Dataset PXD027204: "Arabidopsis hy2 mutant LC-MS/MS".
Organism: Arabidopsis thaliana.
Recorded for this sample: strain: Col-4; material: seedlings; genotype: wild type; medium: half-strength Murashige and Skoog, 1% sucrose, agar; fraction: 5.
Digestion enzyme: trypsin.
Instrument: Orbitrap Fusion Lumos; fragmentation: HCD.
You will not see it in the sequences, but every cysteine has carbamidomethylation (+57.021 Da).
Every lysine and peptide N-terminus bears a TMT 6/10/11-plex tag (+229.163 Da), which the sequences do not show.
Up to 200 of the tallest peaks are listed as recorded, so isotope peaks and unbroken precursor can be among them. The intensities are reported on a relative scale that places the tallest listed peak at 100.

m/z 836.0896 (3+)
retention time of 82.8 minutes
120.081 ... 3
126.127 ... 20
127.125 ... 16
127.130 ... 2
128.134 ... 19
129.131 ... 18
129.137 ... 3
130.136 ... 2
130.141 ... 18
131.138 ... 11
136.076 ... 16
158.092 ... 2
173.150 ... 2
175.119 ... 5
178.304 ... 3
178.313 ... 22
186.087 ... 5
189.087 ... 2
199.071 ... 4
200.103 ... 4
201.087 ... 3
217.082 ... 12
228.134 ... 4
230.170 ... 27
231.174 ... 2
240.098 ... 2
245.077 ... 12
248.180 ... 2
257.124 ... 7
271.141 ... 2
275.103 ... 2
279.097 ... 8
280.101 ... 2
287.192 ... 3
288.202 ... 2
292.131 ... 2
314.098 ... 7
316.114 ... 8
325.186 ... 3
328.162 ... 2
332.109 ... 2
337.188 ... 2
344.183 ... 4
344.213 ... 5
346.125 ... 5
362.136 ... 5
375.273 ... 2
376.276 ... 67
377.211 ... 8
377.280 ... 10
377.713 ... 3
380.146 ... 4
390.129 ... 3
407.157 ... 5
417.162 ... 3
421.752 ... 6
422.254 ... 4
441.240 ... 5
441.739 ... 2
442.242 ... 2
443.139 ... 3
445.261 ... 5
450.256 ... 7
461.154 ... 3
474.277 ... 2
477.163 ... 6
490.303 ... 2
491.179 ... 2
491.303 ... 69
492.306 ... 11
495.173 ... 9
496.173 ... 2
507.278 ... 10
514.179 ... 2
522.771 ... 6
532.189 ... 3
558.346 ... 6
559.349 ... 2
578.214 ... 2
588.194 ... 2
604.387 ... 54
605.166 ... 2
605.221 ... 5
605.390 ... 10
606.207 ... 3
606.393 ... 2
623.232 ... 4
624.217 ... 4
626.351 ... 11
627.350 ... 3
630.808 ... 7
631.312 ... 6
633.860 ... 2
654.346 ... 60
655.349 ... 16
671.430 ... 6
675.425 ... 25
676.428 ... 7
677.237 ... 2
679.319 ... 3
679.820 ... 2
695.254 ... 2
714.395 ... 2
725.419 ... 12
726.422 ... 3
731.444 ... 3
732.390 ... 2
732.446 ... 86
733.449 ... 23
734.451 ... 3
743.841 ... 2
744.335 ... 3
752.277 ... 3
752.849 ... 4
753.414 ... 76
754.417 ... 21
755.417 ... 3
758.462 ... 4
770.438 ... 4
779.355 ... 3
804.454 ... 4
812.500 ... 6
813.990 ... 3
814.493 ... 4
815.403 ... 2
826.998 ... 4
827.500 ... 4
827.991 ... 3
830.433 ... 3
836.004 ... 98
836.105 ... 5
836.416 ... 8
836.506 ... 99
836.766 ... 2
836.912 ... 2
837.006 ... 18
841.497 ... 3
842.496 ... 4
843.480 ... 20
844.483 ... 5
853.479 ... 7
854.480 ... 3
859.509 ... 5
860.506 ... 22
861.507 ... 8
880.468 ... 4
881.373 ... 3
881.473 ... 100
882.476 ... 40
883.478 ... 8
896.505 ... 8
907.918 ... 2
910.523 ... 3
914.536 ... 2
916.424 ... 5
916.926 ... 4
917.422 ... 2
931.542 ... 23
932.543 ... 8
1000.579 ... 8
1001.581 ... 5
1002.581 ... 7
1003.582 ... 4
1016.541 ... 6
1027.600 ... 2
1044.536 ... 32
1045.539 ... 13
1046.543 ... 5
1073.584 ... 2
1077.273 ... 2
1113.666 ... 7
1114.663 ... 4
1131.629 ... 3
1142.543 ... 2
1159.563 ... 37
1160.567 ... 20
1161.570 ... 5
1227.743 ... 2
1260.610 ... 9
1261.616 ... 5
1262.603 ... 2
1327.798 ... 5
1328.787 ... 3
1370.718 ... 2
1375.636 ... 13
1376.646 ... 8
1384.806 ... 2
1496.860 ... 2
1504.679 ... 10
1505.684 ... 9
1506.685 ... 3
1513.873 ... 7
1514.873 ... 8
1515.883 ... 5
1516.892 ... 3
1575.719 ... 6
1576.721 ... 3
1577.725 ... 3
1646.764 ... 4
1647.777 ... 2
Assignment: GYGFVQYDTDEAAQGAIDK (99%)
Modified residues: only the fixed ones | Formula: C106[13C]8H170N24[15N]2O37 | Monoisotopic mass: 2505.2429 Da | Precursor neutral mass: 2505.247 Da
Ion assignments: 376.276: y1, 491.303: y2, 604.387: y3, 675.425: y4, 732.446: y5, 860.506: y6, 931.542: y7, 1002.581: y8, 1131.629: y9, 287.192: b1, 450.256: b2, 507.278: b3, 654.346: b4, 753.414: b5, 881.473: b6, 1044.536: b7, 1159.563: b8, 1260.610: b9, 1375.636: b10, 1504.679: b11, 1575.719: b12, 1646.764: b13, 474.277: y2-NH3, 842.496: y6-H2O, 843.480: y6-NH3, 421.752: y6-H2O²⁺, 1142.543: b8-NH3, 626.351: a4, 725.419: a5, 853.479: a6, 1016.541: a7, 158.092: int. QG-CO, 186.087: int. QG, 189.087: int. DT-CO, 199.071: int. DT-H2O, 200.103: int. AQ, 201.087: int. EA, 217.082: int. DT, 228.134: int. VQ, 245.077: int. DE, 257.124: int. AQG, 271.141: int. AAQ, 279.097: int. YD, 292.131: int. QY, 314.098: int. DTD-H2O, 316.114: int. DEA, 328.162: int. AAQG, 332.109: int. DTD, 346.125: int. TDE, 362.136: int. YDT-H2O, 380.146: int. YDT, 407.157: int. QYD, 417.162: int. TDEA, 461.154: int. DTDE, 495.173: int. YDTD, 120.081: F immonium, 136.076: Y immonium, 230.170: intact tag, 126.127: reporter ion, 127.125: reporter ion, 127.130: reporter ion, 128.134: reporter ion, 129.131: reporter ion, 129.137: reporter ion, 130.136: reporter ion, 130.141: reporter ion, 131.138: reporter ion, 231.174: intact tag iso1, 280.101: int. YD iso1, 377.280: y1 iso1, 422.254: y6-H2O²⁺ iso1, 492.306: y2 iso1, 496.173: int. YDTD iso1, 605.390: y3 iso1, 606.393: y3 iso2, 627.350: a4 iso1, 655.349: b4 iso1, 676.428: y4 iso1, 726.422: a5 iso1, 733.449: y5 iso1, 734.451: y5 iso2, 754.417: b5 iso1, 755.417: b5 iso2, 844.483: y6-NH3 iso1, 854.480: a6 iso1, 861.507: y6 iso1, 882.476: b6 iso1, 883.478: b6 iso2, 932.543: y7 iso1, 1003.582: y8 iso1, 1045.539: b7 iso1, 1046.543: b7 iso2, 1160.567: b8 iso1, 1161.570: b8 iso2, 1261.616: b9 iso1, 1376.646: b10 iso1, 1505.684: b11 iso1, 1506.685: b11 iso2, 1576.721: b12 iso1, 1577.725: b12 iso2, 1647.777: b13 iso1
Another precursor seems to contribute: NTLLSTPAVSAVIR (2+, m/z 836.01): 175.119: y1, 288.202: y2, 445.261: b2, 558.346: b3, 671.430: b4, 758.462: b5, 812.500: y8, 859.509: b6, 1000.579: y10, 1027.600: b8, 1113.666: y11, 1327.798: y13